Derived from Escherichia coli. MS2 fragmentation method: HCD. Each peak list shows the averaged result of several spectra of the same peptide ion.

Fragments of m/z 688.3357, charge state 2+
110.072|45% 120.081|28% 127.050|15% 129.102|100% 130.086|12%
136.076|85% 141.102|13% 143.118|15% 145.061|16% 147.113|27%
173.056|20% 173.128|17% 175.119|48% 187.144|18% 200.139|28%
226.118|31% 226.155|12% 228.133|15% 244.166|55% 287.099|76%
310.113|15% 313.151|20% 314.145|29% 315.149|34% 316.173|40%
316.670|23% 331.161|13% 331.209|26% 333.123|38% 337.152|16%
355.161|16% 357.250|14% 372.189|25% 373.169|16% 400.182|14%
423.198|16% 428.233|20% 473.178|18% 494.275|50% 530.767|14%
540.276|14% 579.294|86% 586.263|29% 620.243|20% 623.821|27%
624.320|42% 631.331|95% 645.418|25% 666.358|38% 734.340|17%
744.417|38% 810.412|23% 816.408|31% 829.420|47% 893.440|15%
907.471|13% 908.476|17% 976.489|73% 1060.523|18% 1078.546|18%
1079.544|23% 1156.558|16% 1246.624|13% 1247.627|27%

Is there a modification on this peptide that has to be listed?
No modification to report.

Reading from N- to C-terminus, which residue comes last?
K = lysine.

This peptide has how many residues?
Residue count: 12.

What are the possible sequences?
- GDNIFYGHDLPK (prob. 99%)

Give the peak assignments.
110.07 → immonium H
120.08 → immonium F
129.10 → y1-H2O
130.09 → y1-NH3
136.08 → immonium Y
145.06 → a2
147.11 → y1
173.06 → b2
226.16 → y2-H2O
244.17 → y2
287.10 → b3
310.11 → int GHD
357.25 → y3
372.19 → a4
400.18 → b4
423.20 → int GHDL
473.18 → int YGHD
666.36 → y6
829.42 → y7
976.49 → y8

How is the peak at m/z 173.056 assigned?
The ion at m/z 173.056 is b2, corresponding to the first 2 residues (GD), charge 1+.

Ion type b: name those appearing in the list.
b2, b3 and b4.